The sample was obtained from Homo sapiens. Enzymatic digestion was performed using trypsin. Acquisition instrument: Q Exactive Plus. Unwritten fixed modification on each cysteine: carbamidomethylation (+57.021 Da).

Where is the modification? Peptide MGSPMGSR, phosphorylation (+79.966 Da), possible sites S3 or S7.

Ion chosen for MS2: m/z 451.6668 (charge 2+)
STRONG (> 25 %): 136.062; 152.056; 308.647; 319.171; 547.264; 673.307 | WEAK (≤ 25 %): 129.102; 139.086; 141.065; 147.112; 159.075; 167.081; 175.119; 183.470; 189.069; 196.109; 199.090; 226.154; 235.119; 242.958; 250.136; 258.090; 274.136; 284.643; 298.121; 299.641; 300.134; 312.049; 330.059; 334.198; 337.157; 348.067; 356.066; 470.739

The position is S3, as in MGS[+79.9663]PMGSR. Take y(5)^2+ at 274.136, y(3) at 319.171 and y(5) at 547.264: this evidence fits S3 and not S7.

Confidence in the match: high
Assigned peaks: 175.119 -> y(1), 189.069 -> b(2), 258.090 -> b(3)-H3PO4, 274.136 -> y(5)^2+, 308.647 -> y(6)-H3PO4^2+, 319.171 -> y(3), 337.157 -> y(7)-H3PO4^2+, 356.066 -> b(3), 547.264 -> y(5), 673.307 -> y(7)-H3PO4